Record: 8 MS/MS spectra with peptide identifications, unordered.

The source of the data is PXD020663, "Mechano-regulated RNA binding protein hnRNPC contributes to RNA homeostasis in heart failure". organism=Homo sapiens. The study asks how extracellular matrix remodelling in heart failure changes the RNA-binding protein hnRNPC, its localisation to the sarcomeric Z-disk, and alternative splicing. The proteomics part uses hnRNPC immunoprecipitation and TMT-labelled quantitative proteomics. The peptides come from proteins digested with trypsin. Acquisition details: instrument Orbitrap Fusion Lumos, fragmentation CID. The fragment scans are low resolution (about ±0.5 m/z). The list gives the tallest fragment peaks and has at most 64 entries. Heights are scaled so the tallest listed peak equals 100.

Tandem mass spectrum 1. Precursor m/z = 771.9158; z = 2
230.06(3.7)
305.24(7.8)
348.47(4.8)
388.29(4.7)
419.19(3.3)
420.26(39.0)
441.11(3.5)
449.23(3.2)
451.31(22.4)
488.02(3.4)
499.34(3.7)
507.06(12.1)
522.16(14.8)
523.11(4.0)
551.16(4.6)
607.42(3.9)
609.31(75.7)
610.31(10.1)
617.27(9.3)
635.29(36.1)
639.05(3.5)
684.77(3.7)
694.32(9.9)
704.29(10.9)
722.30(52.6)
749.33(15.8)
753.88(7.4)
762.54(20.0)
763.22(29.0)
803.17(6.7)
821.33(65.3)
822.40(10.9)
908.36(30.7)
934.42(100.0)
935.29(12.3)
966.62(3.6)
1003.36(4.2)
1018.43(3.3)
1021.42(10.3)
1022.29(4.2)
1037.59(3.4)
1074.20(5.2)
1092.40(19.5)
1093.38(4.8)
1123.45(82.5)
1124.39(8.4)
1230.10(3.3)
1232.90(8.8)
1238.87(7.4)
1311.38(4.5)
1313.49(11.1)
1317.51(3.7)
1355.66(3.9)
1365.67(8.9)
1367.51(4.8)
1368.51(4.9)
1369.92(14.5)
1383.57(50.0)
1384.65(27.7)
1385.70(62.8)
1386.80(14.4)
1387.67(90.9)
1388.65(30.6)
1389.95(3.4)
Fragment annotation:
- y1+ +K[TMTpro], 451.31
- y2+ +A, 522.16
- y3+ +S, 609.31
- y5+ +PD, 821.33
- y6+ +S, 908.36
- y8+ +SQ, 1123.45
- b1+ +[TMTpro]-D, 420.26
- b2+ +S, 507.06
- b3+ +Q, 635.29
- b4+ +S, 722.30
- b6+ +PD, 934.42
- b7+ +S, 1021.42
- b8+ +A, 1092.40
- y7-H2O+, 1018.43
- b3-H2O+, 617.27
- b4-H2O+, 704.29
- b7-H2O+, 1003.36
- a3+, 607.42
- a4+, 694.32
- y2+ 13C, 523.11
- y3+ 13C, 610.31
- y5+ 13C, 822.40
- b6+ 13C, 935.29
- b7+ 13C, 1022.29
- b8+ 13C, 1093.38
- y8+ 13C, 1124.39
Ranked matches:
* [TMTpro]-DSQSPDSAK[TMTpro] - very high

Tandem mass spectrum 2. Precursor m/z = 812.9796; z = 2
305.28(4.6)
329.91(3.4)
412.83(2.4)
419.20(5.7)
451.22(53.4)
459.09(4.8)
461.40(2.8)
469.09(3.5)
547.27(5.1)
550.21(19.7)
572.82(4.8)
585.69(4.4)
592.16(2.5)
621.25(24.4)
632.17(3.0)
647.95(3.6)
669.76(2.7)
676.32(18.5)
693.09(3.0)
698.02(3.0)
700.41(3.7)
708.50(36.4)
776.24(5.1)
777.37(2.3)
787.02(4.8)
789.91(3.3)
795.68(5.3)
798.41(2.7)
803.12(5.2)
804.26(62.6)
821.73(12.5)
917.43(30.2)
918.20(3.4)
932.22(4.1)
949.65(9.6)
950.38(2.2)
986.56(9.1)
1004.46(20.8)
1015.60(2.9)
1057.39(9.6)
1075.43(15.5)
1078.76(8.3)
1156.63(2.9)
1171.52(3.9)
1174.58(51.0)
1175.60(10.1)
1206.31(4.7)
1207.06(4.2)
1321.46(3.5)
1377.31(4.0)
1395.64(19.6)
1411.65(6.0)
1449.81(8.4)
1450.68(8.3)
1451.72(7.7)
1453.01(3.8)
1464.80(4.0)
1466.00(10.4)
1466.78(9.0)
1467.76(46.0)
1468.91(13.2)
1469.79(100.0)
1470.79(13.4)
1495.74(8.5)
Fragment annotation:
- y1+ +K[TMTpro], 451.22
- y2+ +V, 550.21
- y3+ +A, 621.25
- y4+ +S, 708.50
- y5+ +L, 821.73
- y6+ +Q, 949.65
- y7+ +E, 1078.76
- b1+ +[TMTpro]-N, 419.20
- b2+ +Q, 547.27
- b3+ +E, 676.32
- b5+ +QL, 917.43
- b6+ +S, 1004.46
- b7+ +A, 1075.43
- b8+ +V, 1174.58
- b6-H2O+, 986.56
- b7-H2O+, 1057.39
- b8-H2O+, 1156.63
- b8+ 13C, 1175.60
Ranked matches:
* [TMTpro]-NQEQLSAVK[TMTpro] - very high

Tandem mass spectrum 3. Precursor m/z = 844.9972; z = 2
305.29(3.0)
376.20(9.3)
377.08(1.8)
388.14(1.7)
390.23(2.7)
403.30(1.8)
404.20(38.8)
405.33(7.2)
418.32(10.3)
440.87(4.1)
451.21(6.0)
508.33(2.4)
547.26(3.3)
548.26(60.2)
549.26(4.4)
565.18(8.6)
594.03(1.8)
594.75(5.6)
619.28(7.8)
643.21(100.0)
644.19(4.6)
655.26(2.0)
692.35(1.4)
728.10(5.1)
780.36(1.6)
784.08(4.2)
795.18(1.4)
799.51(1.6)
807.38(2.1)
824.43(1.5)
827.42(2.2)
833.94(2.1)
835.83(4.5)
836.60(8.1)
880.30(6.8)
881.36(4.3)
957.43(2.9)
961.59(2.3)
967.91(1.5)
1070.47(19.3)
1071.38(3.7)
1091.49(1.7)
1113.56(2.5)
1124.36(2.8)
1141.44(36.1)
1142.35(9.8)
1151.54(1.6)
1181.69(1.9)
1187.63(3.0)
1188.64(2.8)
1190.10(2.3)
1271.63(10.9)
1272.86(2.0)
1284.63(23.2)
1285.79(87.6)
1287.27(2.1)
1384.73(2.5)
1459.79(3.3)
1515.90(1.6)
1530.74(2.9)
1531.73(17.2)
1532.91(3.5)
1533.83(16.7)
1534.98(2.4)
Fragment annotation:
- y1+ +K[TMTpro], 451.21
- y2+ +P, 548.26
- y3+ +A, 619.28
- y6+ +DNL, 961.59
- y8+ +FY, 1271.63
- b1+ +[TMTpro]-I, 418.32
- b2+ +F, 565.18
- b5+ +YDN, 957.43
- b6+ +L, 1070.47
- b7+ +A, 1141.44
- b2-H2O+, 547.26
- a1+, 390.23
- a7+, 1113.56
- prec-H2O++, 835.83
- prec-NH3++, 836.60
- y2+ 13C, 549.26
- b6+ 13C, 1071.38
- b7+ 13C, 1142.35
Ranked matches:
* [TMTpro]-IFYDNLAPK[TMTpro] - very high

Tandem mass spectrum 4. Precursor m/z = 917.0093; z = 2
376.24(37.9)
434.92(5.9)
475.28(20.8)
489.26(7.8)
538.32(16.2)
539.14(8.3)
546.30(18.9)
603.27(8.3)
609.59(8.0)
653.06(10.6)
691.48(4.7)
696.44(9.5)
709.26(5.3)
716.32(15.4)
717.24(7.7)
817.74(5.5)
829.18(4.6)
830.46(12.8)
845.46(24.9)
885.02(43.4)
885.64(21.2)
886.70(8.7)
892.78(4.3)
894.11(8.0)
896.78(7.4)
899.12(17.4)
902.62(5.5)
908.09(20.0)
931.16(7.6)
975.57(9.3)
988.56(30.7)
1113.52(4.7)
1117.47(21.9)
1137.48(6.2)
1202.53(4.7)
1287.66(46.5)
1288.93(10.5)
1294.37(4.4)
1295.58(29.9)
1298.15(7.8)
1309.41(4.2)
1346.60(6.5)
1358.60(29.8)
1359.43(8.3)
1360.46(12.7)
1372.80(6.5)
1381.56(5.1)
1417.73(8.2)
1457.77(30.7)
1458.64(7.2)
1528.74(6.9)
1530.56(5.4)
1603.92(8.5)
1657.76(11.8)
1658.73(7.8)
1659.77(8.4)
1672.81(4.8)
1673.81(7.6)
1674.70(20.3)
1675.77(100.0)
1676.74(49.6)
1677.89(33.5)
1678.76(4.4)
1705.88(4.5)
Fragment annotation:
- y7+, 830.46
- y9+ +GT, 988.56
- y10+ +E, 1117.47
- y12+ +GL, 1287.66
- y13+ +A, 1358.60
- y14+ +V, 1457.77
- b1+ +[TMTpro]-A, 376.24
- b2+ +V, 475.28
- b3+ +A, 546.30
- b4+ +G, 603.27
- b5+ +L, 716.32
- b6+ +E, 845.46
- b7+ +G, 902.62
- b11+, 1346.60
- b12+ +A, 1417.73
- a8+, 975.57
- prec-H2O++, 908.09
- b5+ 13C, 717.24
- y13+ 13C, 1359.43
- y14+ 13C, 1458.64
Ranked matches:
* [TMTpro]-AVAGLEGTSQQALQR - very high

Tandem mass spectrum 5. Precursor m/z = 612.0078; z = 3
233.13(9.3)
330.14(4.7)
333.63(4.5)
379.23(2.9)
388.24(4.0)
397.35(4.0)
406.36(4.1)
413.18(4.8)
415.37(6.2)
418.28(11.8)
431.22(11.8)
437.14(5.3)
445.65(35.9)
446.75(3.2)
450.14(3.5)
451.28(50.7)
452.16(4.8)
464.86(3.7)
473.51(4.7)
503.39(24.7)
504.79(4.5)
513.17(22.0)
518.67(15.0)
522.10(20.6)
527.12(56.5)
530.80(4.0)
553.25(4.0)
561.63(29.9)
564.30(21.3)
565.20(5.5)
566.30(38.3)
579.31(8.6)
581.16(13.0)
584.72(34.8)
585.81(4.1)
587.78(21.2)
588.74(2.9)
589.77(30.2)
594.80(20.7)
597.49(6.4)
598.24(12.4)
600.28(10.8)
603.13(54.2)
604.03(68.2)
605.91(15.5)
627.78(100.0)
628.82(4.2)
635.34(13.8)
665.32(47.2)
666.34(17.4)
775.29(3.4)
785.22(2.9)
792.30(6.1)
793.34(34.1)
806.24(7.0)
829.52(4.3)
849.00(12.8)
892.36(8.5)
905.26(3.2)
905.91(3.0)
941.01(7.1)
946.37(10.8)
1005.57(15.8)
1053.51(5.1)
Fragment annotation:
- y1+ +K[TMTpro], 451.28
- y2+ +Q, 579.31
- y4+ +YS, 829.52
- y4++, 415.37
- b5+, 892.36
- b6+ +L, 1005.57
- b6++, 503.39
- b7++ +Y, 584.72
- y1+ 13C, 452.16
Ranked matches:
* [TMTpro]-ETLEDLYSQK[TMTpro] - high

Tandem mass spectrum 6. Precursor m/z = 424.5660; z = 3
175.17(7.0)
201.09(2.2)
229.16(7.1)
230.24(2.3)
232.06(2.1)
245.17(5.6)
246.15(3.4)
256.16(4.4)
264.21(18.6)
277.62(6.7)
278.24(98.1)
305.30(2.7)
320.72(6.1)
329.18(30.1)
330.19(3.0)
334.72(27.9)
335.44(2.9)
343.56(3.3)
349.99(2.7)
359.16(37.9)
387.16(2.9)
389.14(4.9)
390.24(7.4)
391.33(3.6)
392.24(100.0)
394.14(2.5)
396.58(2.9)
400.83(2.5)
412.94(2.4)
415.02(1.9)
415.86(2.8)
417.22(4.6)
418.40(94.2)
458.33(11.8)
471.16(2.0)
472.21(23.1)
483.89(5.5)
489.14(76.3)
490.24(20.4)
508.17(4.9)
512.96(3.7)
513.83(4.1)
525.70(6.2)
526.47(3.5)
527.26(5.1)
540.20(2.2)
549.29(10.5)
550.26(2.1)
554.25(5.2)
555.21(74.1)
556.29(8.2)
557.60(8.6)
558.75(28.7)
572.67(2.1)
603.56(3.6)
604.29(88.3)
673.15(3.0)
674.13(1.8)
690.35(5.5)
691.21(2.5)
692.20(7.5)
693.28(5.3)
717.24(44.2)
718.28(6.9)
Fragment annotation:
- y1+ +R, 175.17
- y2+ +G, 232.06
- y3+ +P, 329.18
- y4+ +C[Carbamidomethyl], 489.14
- y5+ +D, 604.29
- y6+ +L, 717.24
- y6++, 359.16
- b1+ +[TMTpro]-I, 418.40
- b2+ +H, 555.21
- b2++, 278.24
- b3++ +L, 334.72
- b4++ +D, 392.24
- b7++ +C[Carbamidomethyl]PG, 549.29
- b5++ or y4-NH3+, 472.21
- y4+ 13C, 490.24
- b2+ 13C, 556.29
- y6+ 13C, 718.28
Ranked matches:
* [TMTpro]-IHLDC[Carbamidomethyl]PGR - very high

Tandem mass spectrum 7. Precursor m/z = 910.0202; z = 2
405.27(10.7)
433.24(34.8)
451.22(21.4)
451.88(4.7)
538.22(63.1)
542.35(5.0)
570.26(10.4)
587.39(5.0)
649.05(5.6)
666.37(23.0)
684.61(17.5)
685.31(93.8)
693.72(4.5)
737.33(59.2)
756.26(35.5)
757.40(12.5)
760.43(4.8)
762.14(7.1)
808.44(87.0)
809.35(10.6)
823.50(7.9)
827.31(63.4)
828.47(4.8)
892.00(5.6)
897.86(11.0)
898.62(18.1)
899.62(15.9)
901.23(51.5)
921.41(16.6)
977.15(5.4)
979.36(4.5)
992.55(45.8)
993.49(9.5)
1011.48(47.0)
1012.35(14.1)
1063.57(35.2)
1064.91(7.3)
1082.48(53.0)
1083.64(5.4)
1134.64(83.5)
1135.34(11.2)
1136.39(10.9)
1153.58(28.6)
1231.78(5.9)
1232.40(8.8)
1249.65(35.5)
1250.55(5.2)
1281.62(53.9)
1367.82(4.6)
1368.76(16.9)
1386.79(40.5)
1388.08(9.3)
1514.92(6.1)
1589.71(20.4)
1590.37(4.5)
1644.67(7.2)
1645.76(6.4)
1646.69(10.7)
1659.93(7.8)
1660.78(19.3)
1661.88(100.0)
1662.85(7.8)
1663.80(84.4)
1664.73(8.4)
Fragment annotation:
- y1+ +K[TMTpro], 451.22
- y2+ +S, 538.22
- y3+ +Q, 666.37
- y4+ +A, 737.33
- y5+ +A, 808.44
- y6+ +L, 921.41
- y7+ +A, 992.55
- y8+ +A, 1063.57
- y9+ +A, 1134.64
- y10+ +D, 1249.65
- y11+ +H, 1386.79
- y11++, 693.72
- b1+ +[TMTpro]-Q, 433.24
- b2+ +H, 570.26
- b3+ +D, 685.31
- b4+ +A, 756.26
- b5+ +A, 827.31
- b7+ +AL, 1011.48
- b8+ +A, 1082.48
- b9+ +A, 1153.58
- b10+ +Q, 1281.62
- y10-H2O+, 1231.78
- a1+, 405.27
- a2+, 542.35
- b11+ or y11-H2O+, 1368.76
- prec-H2O++, 901.23
- b4+ 13C, 757.40
- b5+ 13C, 828.47
- b7+ 13C, 1012.35
- b8+ 13C, 1083.64
- y10+ 13C, 1250.55
Ranked matches:
* [TMTpro]-QHDAAALAAQSK[TMTpro] - very high

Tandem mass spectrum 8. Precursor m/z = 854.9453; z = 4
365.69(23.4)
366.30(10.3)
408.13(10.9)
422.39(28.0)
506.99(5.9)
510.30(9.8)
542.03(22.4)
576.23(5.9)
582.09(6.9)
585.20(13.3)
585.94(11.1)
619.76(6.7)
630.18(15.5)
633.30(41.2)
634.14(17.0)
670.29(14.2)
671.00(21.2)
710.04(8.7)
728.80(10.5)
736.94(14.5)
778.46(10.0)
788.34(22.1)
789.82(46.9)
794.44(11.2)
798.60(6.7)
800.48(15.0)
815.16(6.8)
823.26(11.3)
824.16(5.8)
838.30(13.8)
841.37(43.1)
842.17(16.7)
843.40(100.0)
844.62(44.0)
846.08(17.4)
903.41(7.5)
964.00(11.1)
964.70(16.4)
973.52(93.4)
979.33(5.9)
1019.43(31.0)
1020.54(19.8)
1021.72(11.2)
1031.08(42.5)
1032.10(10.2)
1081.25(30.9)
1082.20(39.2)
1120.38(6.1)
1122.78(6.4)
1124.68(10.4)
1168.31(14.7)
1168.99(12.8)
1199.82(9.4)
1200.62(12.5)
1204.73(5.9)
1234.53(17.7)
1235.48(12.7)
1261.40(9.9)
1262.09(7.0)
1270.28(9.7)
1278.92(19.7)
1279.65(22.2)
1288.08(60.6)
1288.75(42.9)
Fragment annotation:
- y4+, 582.09
- y6+ +LQ, 823.26
- y8+ +PV, 1019.43
- y8++, 510.30
- y9+ +T, 1120.38
- y10+ +N, 1234.53
- y19++, 1081.25
- y20++ +S, 1124.68
- y21++ +S, 1168.31
- y24++ +PAA, 1288.08
- b3+ +[TMTpro]-ITN, 633.30
- b5+ +PL, 843.40
- b5++, 422.39
- b21++, 1199.82
- y17-H2O++, 964.00
- b23-H2O++, 1288.75
- b3+ 13C, 634.14
- y6+ 13C, 824.16
- y8+ 13C, 1020.54
- y10+ 13C, 1235.48
Ranked matches:
* [TMTpro]-ITNPLPAASSTDPAPFANINTPVLQEDYR - high